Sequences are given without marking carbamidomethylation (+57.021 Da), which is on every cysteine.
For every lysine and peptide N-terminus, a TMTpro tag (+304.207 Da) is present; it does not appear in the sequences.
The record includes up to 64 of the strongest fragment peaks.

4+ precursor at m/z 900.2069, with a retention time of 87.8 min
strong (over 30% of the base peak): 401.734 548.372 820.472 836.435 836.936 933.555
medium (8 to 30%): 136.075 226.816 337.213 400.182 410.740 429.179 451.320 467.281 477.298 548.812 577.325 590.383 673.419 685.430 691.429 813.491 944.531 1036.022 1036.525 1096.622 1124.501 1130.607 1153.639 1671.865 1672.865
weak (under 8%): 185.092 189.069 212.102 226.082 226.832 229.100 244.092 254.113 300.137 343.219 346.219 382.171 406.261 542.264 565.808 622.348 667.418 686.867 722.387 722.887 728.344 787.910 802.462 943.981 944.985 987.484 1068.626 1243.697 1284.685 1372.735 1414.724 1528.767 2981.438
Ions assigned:
  136.075 imm Y
  185.092 int. PS
  189.069 int. GM
  212.102 int. NP
  226.082 int. EN-H2O
  229.100 int. PM
  244.092 int. EN
  300.137 int. PMA
  343.219 y3++
  400.182 int. PSSQ
  406.261 b1
  429.179 int. PMAE
  451.320 y1
  477.298 b2
  542.264 int. PMAEL
  548.372 y2
  565.808 y7++
  590.383 b3
  622.348 y8++
  667.418 y3-H2O
  673.419 b4-H2O
  685.430 y3
  686.867 y9++
  691.429 b4
  722.387 y10++
  722.887 y10++ isotope
  728.344 int. PMAELW
  787.910 y11++
  802.462 b5-H2O
  813.491 y5
  820.472 b5
  836.435 y12++
  836.936 y12++ isotope
  933.555 b6
  943.981 y14++
  944.531 y6
  1036.022 y16++
  1036.525 y16++ isotope
  1068.626 a7
  1096.622 b7
  1130.607 y7
  1153.639 b8
  1243.697 y8
  1284.685 b9
  1372.735 y9
  1671.865 y12
  1672.865 y12 isotope
Match: TALTELYGMENPSSQPMAELWMGAHPK, 0.99
Modifications: only the fixed ones | Elemental formula: C147[13C]14H251N35[15N]4O47S3 | Theoretical neutral mass: 3596.7963 Da | Matched intensity: 81% | Backbone bonds with an ion: 22 of 26 | Neutral mass: 3596.798 Da | Order not shown by the fragments: E10-N11, P12-S13, S14-Q15, G23-A24

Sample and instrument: The enzyme used for digestion was trypsin. The mass spectrometer used for acquisition was Orbitrap Fusion Lumos.